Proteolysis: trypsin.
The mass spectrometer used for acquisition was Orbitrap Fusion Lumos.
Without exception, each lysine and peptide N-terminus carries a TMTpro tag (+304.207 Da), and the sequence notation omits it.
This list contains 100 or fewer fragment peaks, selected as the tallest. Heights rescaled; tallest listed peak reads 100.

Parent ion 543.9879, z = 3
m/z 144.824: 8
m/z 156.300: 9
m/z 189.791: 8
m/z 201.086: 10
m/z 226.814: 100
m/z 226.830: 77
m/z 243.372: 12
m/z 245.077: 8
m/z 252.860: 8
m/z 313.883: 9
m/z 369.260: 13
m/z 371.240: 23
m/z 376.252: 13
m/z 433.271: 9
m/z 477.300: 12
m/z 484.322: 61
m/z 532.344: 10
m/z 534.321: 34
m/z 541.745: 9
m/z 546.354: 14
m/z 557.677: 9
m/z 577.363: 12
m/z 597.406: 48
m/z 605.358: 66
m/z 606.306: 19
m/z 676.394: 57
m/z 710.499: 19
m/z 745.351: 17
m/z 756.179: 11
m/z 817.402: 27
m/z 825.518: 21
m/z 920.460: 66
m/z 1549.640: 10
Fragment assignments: b4 605.358 | b7 920.460 | y4 484.322 | b5 676.394 | y5 597.406 | b3 534.321 | y3 371.240 | y7 825.518 | y6 710.499 | int. IVR 369.260 | b1 376.252 | b2 477.300 | a4 577.363 | int. AE 201.086 | int. ED 245.077
Match: ATGAAEDLLIVRP (confident)
Calculated mass: 1628.9422 Da
Precursor error: -0.2 ppm
Explained intensity: 56%
Precursor neutral mass: 1628.942 Da
Stretches of unproven order: V11-P13